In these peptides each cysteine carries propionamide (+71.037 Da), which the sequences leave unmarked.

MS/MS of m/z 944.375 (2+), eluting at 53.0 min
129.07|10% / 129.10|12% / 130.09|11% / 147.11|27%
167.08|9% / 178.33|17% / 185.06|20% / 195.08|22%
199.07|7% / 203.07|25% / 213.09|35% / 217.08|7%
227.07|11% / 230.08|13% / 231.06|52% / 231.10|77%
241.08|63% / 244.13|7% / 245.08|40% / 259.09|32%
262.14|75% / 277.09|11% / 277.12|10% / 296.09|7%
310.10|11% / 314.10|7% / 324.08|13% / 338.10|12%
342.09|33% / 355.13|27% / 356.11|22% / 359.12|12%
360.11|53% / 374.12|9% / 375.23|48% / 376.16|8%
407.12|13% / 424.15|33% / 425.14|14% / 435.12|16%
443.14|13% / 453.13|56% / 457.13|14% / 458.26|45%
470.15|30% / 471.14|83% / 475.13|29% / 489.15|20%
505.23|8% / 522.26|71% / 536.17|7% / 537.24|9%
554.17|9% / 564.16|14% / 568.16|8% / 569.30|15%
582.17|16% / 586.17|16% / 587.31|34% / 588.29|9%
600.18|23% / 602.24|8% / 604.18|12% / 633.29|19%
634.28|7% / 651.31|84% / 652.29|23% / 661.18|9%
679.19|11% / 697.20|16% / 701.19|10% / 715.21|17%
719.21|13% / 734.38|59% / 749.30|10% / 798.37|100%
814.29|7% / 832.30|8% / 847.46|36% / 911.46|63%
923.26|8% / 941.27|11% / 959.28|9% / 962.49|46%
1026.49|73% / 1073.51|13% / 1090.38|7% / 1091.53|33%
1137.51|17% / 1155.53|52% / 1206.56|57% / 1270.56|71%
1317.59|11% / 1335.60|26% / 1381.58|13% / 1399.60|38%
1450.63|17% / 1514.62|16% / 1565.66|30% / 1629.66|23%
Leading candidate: EEN[Deamidated]DEDEDLFEM[Oxidation]IDK
P(correct): 0.99
Molecular formula: C77H114N16O37S
Bond coverage: 13 of 14
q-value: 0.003
Stretches of unproven order: none
Peak annotations:
129.10	y1-H2O
130.09	y1-NH3
147.11	y1
203.07	int. N[Deamidated]D-CO
217.08	int. EN[Deamidated]-CO
227.07	int. EN[Deamidated]-H2O
231.06	int. N[Deamidated]D
231.10	a2
241.08	b2-H2O
244.13	y2-H2O
245.08	int. EN[Deamidated]
259.09	b2
262.14	y2
277.09	int. EM[Oxidation]
277.12	int. FE
342.09	int. EN[Deamidated]D-H2O
356.11	b3-H2O
360.11	int. EN[Deamidated]D
374.12	b3
375.23	y3
376.16	int. M[Oxidation]ID
424.15	int. FEM[Oxidation]
458.26	y4-CH4SO
471.14	b4-H2O
475.13	int. N[Deamidated]DED
489.15	b4
522.26	y4
537.24	int. LFEM[Oxidation]
587.31	y5-CH4SO
600.18	b5-H2O
633.29	y5-H2O
634.28	y5-NH3
651.31	y5
715.21	b6-H2O
734.38	y6-CH4SO
749.30	y12-NH3²⁺
798.37	y6
847.46	y7-CH4SO
911.46	y7
959.28	b8-H2O
962.49	y8-CH4SO
1026.49	y8
1090.38	b9
1091.53	y9-CH4SO
1137.51	y9-H2O
1155.53	y9
1206.56	y10-CH4SO
1270.56	y10
1335.60	y11-CH4SO
1381.58	y11-H2O
1399.60	y11
1450.63	y12-CH4SO
1514.62	y12
1565.66	y13-CH4SO
1629.66	y13

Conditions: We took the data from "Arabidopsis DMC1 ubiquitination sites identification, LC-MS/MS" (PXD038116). Sample conditions: organism: Arabidopsis thaliana; material: recombinant DMC1 protein purified from Escherichia coli; treatment: in vitro ubiquitination assay. The protease used was trypsin. Instrument: Orbitrap Fusion Lumos.